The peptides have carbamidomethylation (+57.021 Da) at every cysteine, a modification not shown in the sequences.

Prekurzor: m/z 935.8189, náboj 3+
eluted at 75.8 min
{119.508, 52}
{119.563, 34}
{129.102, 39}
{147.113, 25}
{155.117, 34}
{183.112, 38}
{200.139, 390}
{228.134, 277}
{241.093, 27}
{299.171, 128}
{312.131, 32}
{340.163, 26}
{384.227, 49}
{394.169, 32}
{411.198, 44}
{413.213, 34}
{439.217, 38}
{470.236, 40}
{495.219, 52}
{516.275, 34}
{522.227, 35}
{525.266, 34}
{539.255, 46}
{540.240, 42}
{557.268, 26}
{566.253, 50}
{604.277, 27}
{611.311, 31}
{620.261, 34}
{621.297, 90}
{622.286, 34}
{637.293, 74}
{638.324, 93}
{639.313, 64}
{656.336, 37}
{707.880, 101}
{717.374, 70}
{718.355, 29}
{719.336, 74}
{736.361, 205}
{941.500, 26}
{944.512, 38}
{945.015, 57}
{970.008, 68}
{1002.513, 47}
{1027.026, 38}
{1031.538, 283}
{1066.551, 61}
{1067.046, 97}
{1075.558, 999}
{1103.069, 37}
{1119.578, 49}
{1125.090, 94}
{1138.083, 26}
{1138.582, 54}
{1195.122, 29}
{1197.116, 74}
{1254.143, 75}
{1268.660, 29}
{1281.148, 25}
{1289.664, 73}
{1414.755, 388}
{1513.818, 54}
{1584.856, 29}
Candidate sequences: {"NIANGSVPNGPEAAVPSAKPPGIEVYEK": 0.99}
Modified residues: none | Bonds covered: 15 of 27 | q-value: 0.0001 | Protein match: Kinesin-like calmodulin-binding protein (AXG93_4225s1170, A0A176WSK4) | Residues: 759-786 | Order not shown by the fragments: N1-I2, P11-A13, P16-K19, P20-V25, Y26-E27
Matched peaks: y21++ = 1075.558; a2 = 200.139; y13 = 1414.755; y9 = 1031.538; b2 = 228.134; b8-NH3 = 736.361; b3 = 299.171; y13++ = 707.880; y21-NH3++ = 1067.046; y22++ = 1125.090; b7-H2O = 638.324; y25++ = 1254.143; y24++ = 1197.116; y26++ = 1289.664; y19++ = 970.008; b7-NH3 = 639.313; y21-H2O++ = 1066.551; y14 = 1513.818; internal-PNGPE = 495.219; internal-PNGPEA = 566.253; b6-H2O = 539.255; b6-NH3 = 540.240; b5 = 470.236; y1-H2O = 129.102; y3 = 439.217; y20++ = 1027.026; b7 = 656.336; y9++ = 516.275; b4 = 413.213; y15 = 1584.856; y18++ = 941.500; b6 = 557.268; y26-NH3++ = 1281.148; y1 = 147.113

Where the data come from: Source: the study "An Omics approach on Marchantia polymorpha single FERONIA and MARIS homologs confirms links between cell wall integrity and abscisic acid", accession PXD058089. The sample analysed here came from Marchantia polymorpha. Thalli with rhizoids ground, urea/DTT extraction, chloroform-methanol precipitation, trypsin digest; pooled library SCX StageTip fractionation; EASY-nLC 1200 C18 nanoLC, Q Exactive Plus, data-dependent Top15 HCD. Conditions of this sample: run type: fraction series; material: thallus with rhizoids; pooled conditions: Tak-1, Tak-2, Mpfer-1, Mpmri-1; extract: strong cation exchange fractionation; fraction: SCX fraction 5. For digestion, trypsin was used. The measurements used Q Exactive Plus as the mass spectrometer and HCD for fragmentation.